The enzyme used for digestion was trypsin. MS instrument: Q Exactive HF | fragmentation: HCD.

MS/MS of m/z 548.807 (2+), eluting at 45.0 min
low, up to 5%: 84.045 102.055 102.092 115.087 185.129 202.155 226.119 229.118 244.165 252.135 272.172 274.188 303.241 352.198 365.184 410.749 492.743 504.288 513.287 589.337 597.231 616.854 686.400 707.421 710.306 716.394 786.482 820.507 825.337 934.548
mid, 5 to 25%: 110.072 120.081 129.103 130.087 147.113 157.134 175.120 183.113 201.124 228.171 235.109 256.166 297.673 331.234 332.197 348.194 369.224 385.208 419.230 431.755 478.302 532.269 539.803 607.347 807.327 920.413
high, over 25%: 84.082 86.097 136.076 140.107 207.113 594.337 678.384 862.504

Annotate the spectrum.
ion	m/z
y1 +K	147.113
y2 +K[Propionyl]	331.234
y3 +F	478.302
y4 +E	607.347
y5 +A	678.384
y6 +K[Propionyl]	862.504
y6²⁺	431.755
y7²⁺ +Y	513.287
b2 +AY	235.109
b3 +K[Propionyl]	419.230
y1-H2O	129.103
y1-NH3	130.087
y4-H2O	589.337
y7-H2O²⁺	504.288
a2	207.113
parent-H2O²⁺	539.803
int. K[Propionyl]A-CO	228.171
int. K[Propionyl]A	256.166
int. FK[Propionyl]	332.197
int. YK[Propionyl]	348.194
int. K[Propionyl]AE	385.208
imm(E-H2O)	84.045
imm(K-NH3)	84.082
imm(E)	102.055
imm(F)	120.081
imm(Y)	136.076

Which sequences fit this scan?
{"AYK[Propionyl]AEFK[Propionyl]K": "90%"}

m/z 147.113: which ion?
Ion: y1. m/z: 147.113. Corresponds to the last residue (K), charge 1+.

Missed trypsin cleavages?
None present.